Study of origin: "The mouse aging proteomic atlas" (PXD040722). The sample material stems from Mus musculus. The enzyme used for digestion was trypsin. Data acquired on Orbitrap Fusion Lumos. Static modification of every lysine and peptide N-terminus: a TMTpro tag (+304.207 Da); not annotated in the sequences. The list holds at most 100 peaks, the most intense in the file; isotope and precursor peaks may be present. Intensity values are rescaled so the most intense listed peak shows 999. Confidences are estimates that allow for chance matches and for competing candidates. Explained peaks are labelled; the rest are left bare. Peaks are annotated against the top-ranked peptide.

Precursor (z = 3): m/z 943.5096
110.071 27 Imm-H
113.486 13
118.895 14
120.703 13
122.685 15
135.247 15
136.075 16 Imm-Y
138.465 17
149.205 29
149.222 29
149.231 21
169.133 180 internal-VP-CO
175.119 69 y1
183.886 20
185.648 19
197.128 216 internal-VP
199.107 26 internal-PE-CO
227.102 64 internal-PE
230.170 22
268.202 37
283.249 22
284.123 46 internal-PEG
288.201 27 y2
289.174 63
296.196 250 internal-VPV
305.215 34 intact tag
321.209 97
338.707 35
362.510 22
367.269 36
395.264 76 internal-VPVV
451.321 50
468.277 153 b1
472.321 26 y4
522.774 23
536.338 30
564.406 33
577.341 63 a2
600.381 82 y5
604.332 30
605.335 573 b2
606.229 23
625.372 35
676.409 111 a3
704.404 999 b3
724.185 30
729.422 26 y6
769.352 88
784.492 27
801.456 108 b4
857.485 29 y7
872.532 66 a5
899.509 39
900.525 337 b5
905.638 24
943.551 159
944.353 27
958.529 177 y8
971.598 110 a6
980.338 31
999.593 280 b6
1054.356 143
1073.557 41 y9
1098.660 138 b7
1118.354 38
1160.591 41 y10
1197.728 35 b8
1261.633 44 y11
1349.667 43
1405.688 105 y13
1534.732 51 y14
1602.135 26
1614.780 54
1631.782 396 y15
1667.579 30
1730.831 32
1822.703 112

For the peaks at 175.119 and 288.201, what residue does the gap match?
The two peaks differ by 113.082; this matches leucine or isoleucine (L/I), residue mass 113.084.

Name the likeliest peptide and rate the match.
YHVPVVVVPEGSTSDTQEQAILR (prob. 0.99)